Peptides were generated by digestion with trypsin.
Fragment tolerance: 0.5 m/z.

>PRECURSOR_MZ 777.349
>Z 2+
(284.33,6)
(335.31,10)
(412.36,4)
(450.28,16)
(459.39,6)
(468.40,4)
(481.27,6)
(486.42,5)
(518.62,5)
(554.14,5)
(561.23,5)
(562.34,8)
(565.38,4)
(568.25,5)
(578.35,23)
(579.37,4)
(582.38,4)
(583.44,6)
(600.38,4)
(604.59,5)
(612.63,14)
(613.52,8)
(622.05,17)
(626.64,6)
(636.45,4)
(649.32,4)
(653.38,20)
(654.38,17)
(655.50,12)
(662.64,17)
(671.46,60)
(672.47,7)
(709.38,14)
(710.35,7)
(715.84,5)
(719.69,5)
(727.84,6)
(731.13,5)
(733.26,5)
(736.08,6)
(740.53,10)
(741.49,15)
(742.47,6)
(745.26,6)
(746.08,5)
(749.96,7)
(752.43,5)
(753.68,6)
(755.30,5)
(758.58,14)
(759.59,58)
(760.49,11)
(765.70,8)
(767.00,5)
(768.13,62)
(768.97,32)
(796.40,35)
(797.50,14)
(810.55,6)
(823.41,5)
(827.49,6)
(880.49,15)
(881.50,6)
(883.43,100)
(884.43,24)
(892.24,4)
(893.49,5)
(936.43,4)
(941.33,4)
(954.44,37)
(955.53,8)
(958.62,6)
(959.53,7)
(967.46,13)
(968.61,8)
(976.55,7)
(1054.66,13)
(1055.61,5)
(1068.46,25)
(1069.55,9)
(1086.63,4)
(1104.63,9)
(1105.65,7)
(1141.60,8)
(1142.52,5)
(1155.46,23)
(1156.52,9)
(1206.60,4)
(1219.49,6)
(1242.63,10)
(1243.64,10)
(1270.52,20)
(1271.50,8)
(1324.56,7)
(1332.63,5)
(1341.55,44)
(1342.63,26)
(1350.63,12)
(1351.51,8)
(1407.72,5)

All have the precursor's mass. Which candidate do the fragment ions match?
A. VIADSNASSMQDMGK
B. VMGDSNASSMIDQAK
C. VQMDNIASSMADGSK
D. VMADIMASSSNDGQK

A, which is VIADSNASSMQDMGK.

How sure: 0.99
Ions assigned:
284.33 → b3
335.31 → y3
450.28 → y4
468.40 → b5-H2O
486.42 → b5
561.23 → y5-NH3
578.35 → y5
579.37 → y5 iso1
582.38 → b6-H2O
583.44 → b6-NH3
600.38 → b6
653.38 → b7-H2O
671.46 → b7 or y13(2+)
709.38 → y6
710.35 → y6 iso1
727.84 → y14(2+)
741.49 → b8-NH3
742.47 → b8-NH3 iso1
768.13 → precursor-H2O(2+)
796.40 → y7
797.50 → y7 iso1
827.49 → b9-H2O
883.43 → y8
884.43 → y8 iso1
936.43 → y9-H2O
954.44 → y9
955.53 → y9 iso1
959.53 → b10-NH3
976.55 → b10
1068.46 → y10
1069.55 → y10 iso1
1086.63 → b11-H2O
1104.63 → b11
1105.65 → b11 iso1
1155.46 → y11
1156.52 → y11 iso1
1219.49 → b12
1270.52 → y12
1271.50 → y12 iso1
1324.56 → y13-NH3
1332.63 → b13-H2O
1341.55 → y13
1342.63 → y13 iso1
1350.63 → b13
1351.51 → b13 iso1
1407.72 → b14